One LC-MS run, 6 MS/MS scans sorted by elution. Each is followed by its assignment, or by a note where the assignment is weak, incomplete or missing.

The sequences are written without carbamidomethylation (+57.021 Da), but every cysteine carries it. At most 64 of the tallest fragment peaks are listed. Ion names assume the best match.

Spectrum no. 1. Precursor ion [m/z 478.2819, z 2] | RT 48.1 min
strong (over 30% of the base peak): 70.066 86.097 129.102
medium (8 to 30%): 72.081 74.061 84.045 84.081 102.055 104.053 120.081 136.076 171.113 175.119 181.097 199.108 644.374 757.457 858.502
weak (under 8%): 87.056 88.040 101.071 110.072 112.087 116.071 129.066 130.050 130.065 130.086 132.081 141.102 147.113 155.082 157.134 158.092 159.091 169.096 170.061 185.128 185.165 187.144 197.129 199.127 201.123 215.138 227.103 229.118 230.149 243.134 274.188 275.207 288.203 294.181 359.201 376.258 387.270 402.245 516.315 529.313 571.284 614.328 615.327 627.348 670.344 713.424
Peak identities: 70.066 [imm(P)], 72.081 [imm(V)], 74.061 [imm(T)], 84.045 [imm(Q-NH3)], 86.097 [imm(L/I)], 101.071 [imm(Q)], 112.087 [imm(R-NH3)], 158.092 [y1-NH3], 171.113 [a2], 175.119 [y1], 181.097 [b2-H2O], 187.144 [internal-TI-CO], 197.129 [internal-TI-H2O], 199.108 [b2], 215.138 [internal-TI], 243.134 [internal-Q(deam)L], 274.188 [y2], 294.181 [b3-H2O], 387.270 [y3], 516.315 [y4], 627.348 [y5-NH3], 644.374 [y5], 757.457 [y6], 858.502 [y7]
Suggested sequence: PTIQQ(deam)LVR (confidence 98%)
Mods: deamidation on Q5 | Precursor neutral mass: 954.549 Da | Stretches of unproven order: none

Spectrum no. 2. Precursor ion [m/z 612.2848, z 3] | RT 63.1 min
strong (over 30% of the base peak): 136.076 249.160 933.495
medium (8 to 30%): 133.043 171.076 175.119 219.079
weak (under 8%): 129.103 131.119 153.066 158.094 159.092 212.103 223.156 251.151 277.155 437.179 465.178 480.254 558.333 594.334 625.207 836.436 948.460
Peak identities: 133.043 [imm(C(cam))], 136.076 [imm(Y)], 158.094 [y1-NH3], 159.092 [imm(W)], 175.119 [y1], 249.160 [a2], 277.155 [b2], 437.179 [b3], 480.254 [y4], 836.436 [y7], 933.495 [y8]
Suggested sequence: YLCPDDHPGWLAAYR with an M+1 precursor (confidence 90%)
Mods: only the fixed ones | Precursor neutral mass: 1833.833 Da (M+1 peak) | Stretches of unproven order: Y1-L2, P4-H7, G9-L11, A12-Y14

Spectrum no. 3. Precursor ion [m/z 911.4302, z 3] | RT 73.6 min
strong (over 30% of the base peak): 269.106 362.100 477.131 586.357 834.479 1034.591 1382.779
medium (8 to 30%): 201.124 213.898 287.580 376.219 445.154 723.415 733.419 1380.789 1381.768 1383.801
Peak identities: 201.124 [y2-NH3], 362.100 [b3], 376.219 [y4], 445.154 [internal-DDDV], 477.131 [b4], 586.357 [y6], 733.419 [y7], 834.479 [y8], 1034.591 [y10]
Suggested sequence: MDDDVYQM(ox)RQDPSVTVTFPLTGAK with an M+2 precursor (confidence 75%); alternatively MDDDVYQM(ox)RQ(deam)DPSVTVTFPLTGAK with an M+1 precursor (confidence 5%)
Protein: Isoleucine--tRNA ligase (ileS, A0A4Y4B5N8) | Protein positions: 206-229 | Precursor neutral mass: 2731.269 Da (M+2 peak)

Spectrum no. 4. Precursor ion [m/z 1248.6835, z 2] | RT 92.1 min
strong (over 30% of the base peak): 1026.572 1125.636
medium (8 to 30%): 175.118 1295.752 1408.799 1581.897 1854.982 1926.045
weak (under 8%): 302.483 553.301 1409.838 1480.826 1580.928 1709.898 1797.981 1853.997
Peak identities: 175.118 [y1], 553.301 [b6-H2O], 1026.572 [y10], 1125.636 [y11], 1295.752 [y13], 1580.928 [y16], 1853.997 [y19]
Suggested sequence: AVAESLAGSETALGIVPQGTGNLLAR with an M+1 precursor (confidence 60%)
Precursor neutral mass: 2495.352 Da (M+1 peak)

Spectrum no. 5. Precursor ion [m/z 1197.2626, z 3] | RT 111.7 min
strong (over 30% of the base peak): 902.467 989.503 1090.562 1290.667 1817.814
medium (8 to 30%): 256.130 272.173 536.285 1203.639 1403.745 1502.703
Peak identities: 256.130 [internal-PGT], 272.173 [y2], 902.467 [y8], 989.503 [y9], 1090.562 [y10], 1203.639 [y11], 1290.667 [y12], 1403.745 [y13], 1817.814 [b17]
Suggested sequence: AEDPALEVSDVRADDYAPGTLLSLTSPSLFGEPR with an M+1 precursor (confidence 60%)
Precursor neutral mass: 3588.766 Da (M+1 peak)

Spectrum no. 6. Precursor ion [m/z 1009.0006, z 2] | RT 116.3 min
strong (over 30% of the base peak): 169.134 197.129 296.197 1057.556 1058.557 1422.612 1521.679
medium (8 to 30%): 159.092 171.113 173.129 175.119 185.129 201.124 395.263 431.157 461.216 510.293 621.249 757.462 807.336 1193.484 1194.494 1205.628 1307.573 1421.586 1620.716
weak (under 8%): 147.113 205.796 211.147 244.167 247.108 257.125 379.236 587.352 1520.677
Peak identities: 147.113 [y1], 159.092 [imm(W)], 173.129 [a2], 201.124 [b2], 296.197 [internal-VPV], 379.236 [b4-H2O], 395.263 [internal-VPVV], 461.216 [y4], 510.293 [internal-PVVVD], 621.249 [y5], 807.336 [y6], 1193.484 [y9], 1194.494 [y9 isotope], 1421.586 [y11], 1520.677 [y12], 1521.679 [y12 isotope]
Suggested sequence: TVPVVVDLWAEWCGPCK with an M+1 precursor (confidence 90%)
Mods: only the fixed ones | Precursor neutral mass: 2015.987 Da (M+1 peak) | Stretches of unproven order: T1-V2, P3-V5, D7-L8, W9-E11, G14-C16

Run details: Sample: Microbacterium sp. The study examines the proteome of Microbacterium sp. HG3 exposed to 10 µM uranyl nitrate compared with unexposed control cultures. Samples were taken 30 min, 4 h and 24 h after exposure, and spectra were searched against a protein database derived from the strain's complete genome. Experimental condition: strain: HG3. Proteolysis: trypsin. These spectra were measured on Q Exactive HF.